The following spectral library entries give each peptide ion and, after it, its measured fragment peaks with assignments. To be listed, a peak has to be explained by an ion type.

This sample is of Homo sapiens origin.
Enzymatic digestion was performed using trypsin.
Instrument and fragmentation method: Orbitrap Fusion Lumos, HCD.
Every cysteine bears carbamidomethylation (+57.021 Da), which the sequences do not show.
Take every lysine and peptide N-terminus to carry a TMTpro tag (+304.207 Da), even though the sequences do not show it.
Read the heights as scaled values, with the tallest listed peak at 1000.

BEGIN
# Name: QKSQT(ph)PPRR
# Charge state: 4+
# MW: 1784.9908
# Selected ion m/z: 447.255
#MZ	rel. int.	annotation
175.119	919	y1
214.640	163	y3++
254.653	215	y4-NH3++
263.167	1000	y4++
305.215	819	cleaved tag
351.214	172	internal PPR
411.247	328	y3-NH3
422.761	133	prec-H3PO4++++
428.273	260	y3
433.273	244	b1
433.291	315	b2++
476.807	198	b3++
508.299	467	y4-NH3
525.326	280	y4
582.355	123	b5-H3PO4++
608.366	127	y5-H3PO4
END
Conf.: very strong, 98%

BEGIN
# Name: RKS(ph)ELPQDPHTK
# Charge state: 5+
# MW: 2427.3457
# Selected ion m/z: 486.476
#MZ	rel. int.	annotation
110.071	539	imm H
231.161	55	b1++
305.214	216	cleaved tag
336.212	658	y3-H2O++
341.145	283	internal PQD
345.217	414	y3++
384.738	288	y4-H2O++
393.743	221	y4++
397.224	57	b4+++
451.320	621	y1
481.823	48	b3-H3PO4++
534.357	200	y2-H2O
546.344	73	b4-H3PO4++
548.298	75	b8+++
552.367	1000	y2
689.426	79	y3
772.956	52	b8-H3PO4++
END
Conf.: very strong, 99%

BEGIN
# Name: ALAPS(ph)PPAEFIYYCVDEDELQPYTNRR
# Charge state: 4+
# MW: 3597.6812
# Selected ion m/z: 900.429
#MZ	rel. int.	annotation
120.081	80	imm F
136.076	99	imm Y
169.097	59	internal AP
175.119	107	y1
226.119	30	internal QP
277.118	37	internal EF
298.140	79	internal PAE
305.215	66	cleaved tag
324.101	28	internal YC
348.257	45	a1
376.252	229	b1
445.208	60	internal PAEF
461.341	38	a2
489.336	450	b2
532.378	96	a3
560.373	1000	b3
588.810	142	y9++
710.844	128	y11++
726.447	104	b5-H3PO4
789.400	142	y6-NH3
806.427	56	y6
897.907	55	y14++
898.408	70	y14++ isotope
917.458	40	y7-NH3
979.438	80	y15++
979.940	117	y15++ isotope
1060.970	111	y16++
1061.472	218	y16++ isotope
1117.512	55	y17++
1118.014	127	y17++ isotope
1176.611	40	y9
1177.614	41	y9 isotope
1191.047	33	y18++
1339.612	72	y21++
END
Conf.: very strong, 99%